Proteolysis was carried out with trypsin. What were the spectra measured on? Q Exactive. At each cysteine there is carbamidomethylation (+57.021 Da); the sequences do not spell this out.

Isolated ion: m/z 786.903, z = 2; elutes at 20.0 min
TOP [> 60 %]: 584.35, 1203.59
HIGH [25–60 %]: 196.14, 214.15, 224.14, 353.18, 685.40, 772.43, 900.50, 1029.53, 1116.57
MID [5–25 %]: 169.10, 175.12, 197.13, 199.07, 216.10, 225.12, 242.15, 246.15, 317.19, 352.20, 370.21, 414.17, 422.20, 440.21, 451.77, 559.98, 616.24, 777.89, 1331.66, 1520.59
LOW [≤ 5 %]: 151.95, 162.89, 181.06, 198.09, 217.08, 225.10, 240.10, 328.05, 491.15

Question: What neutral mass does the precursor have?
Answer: Computed: 1571.791 Da. Method: (m/z − 1.00728) × 2.

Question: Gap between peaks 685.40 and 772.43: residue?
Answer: The residue mass of serine (S) is 87.03, which matches the gap of 87.03.

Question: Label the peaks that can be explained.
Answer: {"y1 +R": 175.12, "y2 +A": 246.15, "y3 +A": 317.19, "y6 +PAV": 584.35, "y7 +T": 685.40, "y8 +S": 772.43, "y9 +Q": 900.50, "y10 +E": 1029.53, "y11 +S": 1116.57, "y12 +S": 1203.59, "y13 +Q": 1331.66, "b2 +QL": 242.15, "b3 +Q": 370.21, "b2-H2O": 224.14, "b2-NH3": 225.12, "b3-H2O": 352.20, "b3-NH3": 353.18, "b4-NH3": 440.21, "a2": 214.15, "p-H2O^2": 777.89, "internal-PA": 169.10, "internal-QS-H2O": 198.09, "internal-SE-H2O": 199.07, "internal-QS": 216.10, "internal-SE": 217.08}

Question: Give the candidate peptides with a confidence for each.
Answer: QLQSSEQSTPAVAAR
Match probability: 99%

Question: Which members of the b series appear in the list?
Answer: b2 and b3.

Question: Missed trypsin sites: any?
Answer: Zero.

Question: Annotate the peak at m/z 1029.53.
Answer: The signal at m/z 1029.53 is annotated y10: the last 10 residues (EQSTPAVAAR), charge 1+.